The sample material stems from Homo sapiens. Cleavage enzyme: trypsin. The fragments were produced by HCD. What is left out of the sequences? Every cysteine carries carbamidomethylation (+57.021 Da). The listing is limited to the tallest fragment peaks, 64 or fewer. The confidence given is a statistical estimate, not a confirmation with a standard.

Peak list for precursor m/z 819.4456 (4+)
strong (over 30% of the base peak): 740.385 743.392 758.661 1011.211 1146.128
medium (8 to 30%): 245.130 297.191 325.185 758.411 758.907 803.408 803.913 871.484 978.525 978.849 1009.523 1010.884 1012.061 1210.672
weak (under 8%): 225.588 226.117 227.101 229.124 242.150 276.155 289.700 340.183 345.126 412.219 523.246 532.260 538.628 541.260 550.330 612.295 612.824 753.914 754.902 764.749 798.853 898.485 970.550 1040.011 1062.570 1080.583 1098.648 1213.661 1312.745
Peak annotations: 276.155: y2, 743.392: y6, 871.484: y7, 970.550: y8, 1098.648: y9, 1213.661: y10, 1312.745: y11, 1146.128: y20^2, 978.525: y27^3, 1010.884: y28^3, 758.411: y28^4, 245.130: b2, 740.385: b15^2, 297.191: AKP internal, 325.185: IPGG internal, 340.183: PEI internal, 412.219: PGGLS internal, 541.260: PGGLSE internal, 758.661: y28^4 iso1, 758.907: y28^4 iso2, 1011.211: y28^3 iso1
Call: MIPGGLSEAKPATPEIQEIVDKVKPQLEEK [highly likely]
Modifications: none | Theoretical neutral mass: 3273.7530 Da | Precursor mass error: +0.1 ppm | Explained intensity: 72% | Bonds covered: 11 of 29 | Neutral mass: 3273.753 Da